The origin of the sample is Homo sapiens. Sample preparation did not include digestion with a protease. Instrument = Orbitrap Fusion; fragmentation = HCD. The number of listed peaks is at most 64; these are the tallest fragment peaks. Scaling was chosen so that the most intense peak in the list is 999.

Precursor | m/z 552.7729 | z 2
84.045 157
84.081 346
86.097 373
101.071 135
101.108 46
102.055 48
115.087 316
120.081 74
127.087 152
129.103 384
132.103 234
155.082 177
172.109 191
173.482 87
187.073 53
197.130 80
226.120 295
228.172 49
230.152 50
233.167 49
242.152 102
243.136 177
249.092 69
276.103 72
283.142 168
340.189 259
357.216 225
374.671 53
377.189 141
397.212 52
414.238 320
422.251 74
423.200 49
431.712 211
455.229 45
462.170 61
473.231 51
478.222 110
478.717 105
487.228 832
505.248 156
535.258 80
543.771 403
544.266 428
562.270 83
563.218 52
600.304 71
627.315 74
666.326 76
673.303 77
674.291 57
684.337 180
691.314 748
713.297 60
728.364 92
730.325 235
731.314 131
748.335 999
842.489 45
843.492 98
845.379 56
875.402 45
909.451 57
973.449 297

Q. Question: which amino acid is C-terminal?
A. L/I (leucine or isoleucine).

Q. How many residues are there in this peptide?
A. The peptide has 10 residues.

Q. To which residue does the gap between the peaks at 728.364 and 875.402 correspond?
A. The gap amounts to 147.038; the matching residue is methionine (M) with oxidation at residue mass 147.035.

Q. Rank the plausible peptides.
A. KTM(+15.99)QGEGPQL - 99%

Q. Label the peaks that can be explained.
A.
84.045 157 imm E-H2O
84.081 346 imm K-NH3
86.097 373 imm L/I
101.071 135 imm Q
101.108 46 a1
102.055 48 imm E
115.087 316 ?
120.081 74 ?
127.087 152 int GP-CO
129.103 384 ?
132.103 234 y1
155.082 177 int GP
172.109 191 ?
173.482 87 ?
187.073 53 int GE
197.130 80 ?
226.120 295 int PQ
228.172 49 ?
230.152 50 b2
233.167 49 ?
242.152 102 y2-H2O
243.136 177 y2-NH3
249.092 69 int TM(+15.99)
276.103 72 int M(+15.99)Q
283.142 168 int GPQ
340.189 259 y3-NH3
357.216 225 y3
374.671 53 b7++
377.189 141 b3
397.212 52 y4-NH3
414.238 320 y4
422.251 74 ?
423.200 49 b8++
431.712 211 ?
455.229 45 ?
462.170 61 int M(+15.99)QGE
473.231 51 ?
478.222 110 b9-H2O++
478.717 105 b9-NH3++
487.228 832 b9++
505.248 156 b4
535.258 80 ?
543.771 403 prec-H2O++
544.266 428 prec-NH3++
562.270 83 b5
563.218 52 ?
600.304 71 y6
627.315 74 b6-CH4SO
666.326 76 ?
673.303 77 b6-H2O
674.291 57 b6-NH3
684.337 180 b7-CH4SO
691.314 748 b6
713.297 60 ?
728.364 92 y7
730.325 235 b7-H2O
731.314 131 b7-NH3
748.335 999 b7
842.489 45 ?
843.492 98 ?
845.379 56 ?
875.402 45 y8
909.451 57 b9-CH4SO
973.449 297 b9